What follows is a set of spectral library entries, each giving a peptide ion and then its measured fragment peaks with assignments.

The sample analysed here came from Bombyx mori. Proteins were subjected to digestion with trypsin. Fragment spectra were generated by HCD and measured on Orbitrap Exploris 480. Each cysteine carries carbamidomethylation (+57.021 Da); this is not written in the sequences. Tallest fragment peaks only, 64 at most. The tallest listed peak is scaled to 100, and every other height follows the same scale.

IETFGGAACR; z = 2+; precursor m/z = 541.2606
(115.051, 5) GG internal
(120.082, 31) imm F
(129.103, 27)
(130.066, 9)
(130.087, 11)
(132.082, 6)
(136.077, 33)
(143.083, 5) AA internal
(147.114, 17)
(158.094, 6) y1-NH3
(159.093, 6)
(169.135, 9)
(171.078, 5)
(175.120, 35) y1
(185.093, 6)
(197.129, 5)
(209.142, 8)
(213.088, 8)
(214.088, 15)
(215.140, 61) a2
(217.138, 9)
(221.130, 33) TF-CO internal
(226.120, 6)
(227.067, 5)
(229.065, 6)
(230.151, 5)
(237.136, 10)
(243.136, 56) b2
(246.126, 15)
(248.162, 14)
(249.126, 5) TF internal
(286.151, 6)
(295.112, 6)
(303.179, 5)
(310.179, 7)
(314.152, 6)
(318.124, 11) y2-NH3
(326.175, 12) b3-H2O
(344.184, 9) b3
(346.683, 5)
(347.182, 6)
(404.229, 9)
(406.188, 9) y3
(411.180, 21)
(477.229, 6) y4
(478.272, 30)
(491.262, 24)
(510.249, 13)
(524.257, 6)
(534.248, 23) y5
(574.240, 5) y6-NH3
(591.271, 100) y6
(602.294, 8)
(609.320, 8)
(620.304, 20)
(735.331, 11)
(738.340, 50) y7
(795.357, 5)
(824.403, 5)
(839.389, 88) y8
(846.374, 6)
(847.366, 6)
(950.425, 8) y9-H2O
(968.433, 23) y9
Estimated probability: 99%

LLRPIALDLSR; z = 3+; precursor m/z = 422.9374
(133.062, 100)
(136.077, 11)
(147.114, 13)
(157.134, 8)
(158.094, 8) y1-NH3
(159.077, 11)
(159.093, 4)
(175.120, 25) y1
(183.150, 9)
(185.057, 17)
(185.165, 4)
(186.124, 4)
(199.182, 12) a2
(201.125, 13)
(204.136, 15)
(211.145, 6)
(219.115, 6)
(227.177, 6) b2
(229.120, 8)
(234.056, 6)
(241.193, 5)
(242.013, 5)
(245.126, 12) y2-NH3
(248.072, 46)
(253.167, 8)
(259.040, 24)
(262.153, 18) y2
(270.194, 4)
(272.103, 3)
(275.173, 5)
(276.067, 94)
(283.214, 24)
(294.148, 4)
(314.114, 5)
(322.189, 4)
(332.127, 18)
(339.254, 5)
(348.679, 4)
(349.180, 4)
(375.237, 46) y3
(383.279, 14) b3
(436.236, 4)
(452.338, 8) a4
(472.249, 3)
(473.239, 3) y4-NH3
(480.332, 5) b4
(490.265, 68) y4
(520.818, 7) y9²⁺
(551.375, 4)
(565.422, 14) a5
(576.337, 13)
(577.357, 14) y10²⁺
(593.418, 24) b5
(599.289, 5)
(603.350, 22) y5
(636.461, 29) a6
(664.455, 50) b6
(674.388, 12) y6
(689.425, 5)
(696.352, 4)
(697.352, 5)
(779.490, 5)
(884.527, 8) y8
(892.568, 5) b8
Estimated probability: 99%

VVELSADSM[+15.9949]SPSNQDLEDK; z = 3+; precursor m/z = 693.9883
(153.067, 5)
(157.098, 8) SP-CO internal
(159.078, 6) SA internal
(171.150, 100) a2
(175.121, 10)
(181.135, 9) b2-H2O
(185.094, 6) SP internal
(191.095, 12)
(197.130, 9)
(199.146, 57) b2
(201.125, 11) LS internal
(209.129, 10)
(215.141, 17) EL-CO internal
(219.089, 14)
(222.088, 6)
(223.157, 6)
(229.120, 12) VE internal
(235.076, 8) SM[+15.9949] internal
(235.121, 7)
(237.100, 14)
(243.136, 9) EL internal
(244.168, 6)
(251.152, 7)
(262.143, 24) y2
(263.116, 34)
(272.174, 19)
(274.105, 9) SAD internal
(281.126, 22)
(310.179, 7) b3-H2O
(312.158, 9)
(328.190, 28) b3
(373.174, 8) y3-H2O
(376.201, 7)
(391.185, 10) y3
(394.212, 10)
(490.163, 6)
(504.271, 12) y4
(523.249, 21) y9²⁺
(542.224, 7) PSNQD internal
(572.810, 8)
(602.306, 11)
(619.296, 16) y5
(676.321, 6)
(685.362, 9)
(730.332, 7) y6-NH3
(747.361, 8) y6
(783.399, 6) b8-H2O
(784.349, 5)
(861.402, 15) y7
(948.437, 22) b9
(956.434, 9)
(975.494, 6)
(991.494, 24)
(992.495, 58)
(1027.479, 6) y9-H2O
(1028.459, 7) y9-NH3
(1045.488, 62) y9
(1056.536, 6)
(1105.581, 13)
(1114.506, 7) b11-H2O
(1132.520, 25) b11
(1143.615, 7)
(1144.606, 18)
(1179.615, 12)
Estimated probability: 99%